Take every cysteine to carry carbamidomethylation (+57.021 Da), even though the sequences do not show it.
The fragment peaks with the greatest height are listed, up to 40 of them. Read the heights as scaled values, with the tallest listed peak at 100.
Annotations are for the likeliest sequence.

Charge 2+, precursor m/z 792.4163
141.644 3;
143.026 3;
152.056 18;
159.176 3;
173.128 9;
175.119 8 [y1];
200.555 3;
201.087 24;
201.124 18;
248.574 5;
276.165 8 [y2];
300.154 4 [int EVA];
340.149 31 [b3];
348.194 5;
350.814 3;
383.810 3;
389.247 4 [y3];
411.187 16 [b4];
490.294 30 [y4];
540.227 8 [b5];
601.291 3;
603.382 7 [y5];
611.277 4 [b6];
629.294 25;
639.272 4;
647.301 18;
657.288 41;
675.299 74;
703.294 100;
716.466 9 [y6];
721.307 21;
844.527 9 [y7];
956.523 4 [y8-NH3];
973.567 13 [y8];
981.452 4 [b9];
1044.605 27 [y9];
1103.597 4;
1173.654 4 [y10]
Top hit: (pyro)-QEVAEAEQLITITR
P(correct): 0.99
Chemical formula: C68H114N18O25
Precursor mass error: -1.4 ppm
Intensity explained: 33%
Bonds covered: 11 of 13
From protein: Coatomer subunit alpha (copa-1, Q9N4H7)
Residues: 1054-1067
Protein's organism: Caenorhabditis elegans
Observed mass: 1582.818 Da
Order not shown by the fragments: Q1-V3

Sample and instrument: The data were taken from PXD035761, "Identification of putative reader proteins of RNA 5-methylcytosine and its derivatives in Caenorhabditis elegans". This sample is of Caenorhabditis elegans origin. The digestion used trypsin. Recorded on Q Exactive. The software merged each recognised isotope cluster into one peak at charge 1.